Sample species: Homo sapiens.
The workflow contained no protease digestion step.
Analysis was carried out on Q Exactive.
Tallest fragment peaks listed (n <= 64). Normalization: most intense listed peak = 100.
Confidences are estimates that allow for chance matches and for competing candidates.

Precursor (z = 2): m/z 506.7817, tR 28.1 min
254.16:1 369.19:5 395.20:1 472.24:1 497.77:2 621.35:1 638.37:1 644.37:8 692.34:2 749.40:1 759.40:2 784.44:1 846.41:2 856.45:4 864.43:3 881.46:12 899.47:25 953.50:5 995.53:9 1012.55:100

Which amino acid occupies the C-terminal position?
L/I = leucine or isoleucine.

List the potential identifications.
1. RPDLRQDL (prob. 99%)

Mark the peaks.
254.16 (b2), 369.19 (b3), 497.77 (precursor-H2O^2), 621.35 (b5-NH3), 638.37 (b5), 644.37 (y5), 749.40 (b6-NH3), 759.40 (y6), 856.45 (y7), 864.43 (b7-NH3), 881.46 (b7), 1012.55 (precursor)

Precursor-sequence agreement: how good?
From the calculated m/z, 506.7803, an error of +2.7 ppm follows.

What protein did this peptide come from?
Structure-specific endonuclease subunit SLX1 (SLX1A, Q9BQ83), residues 134 to 141.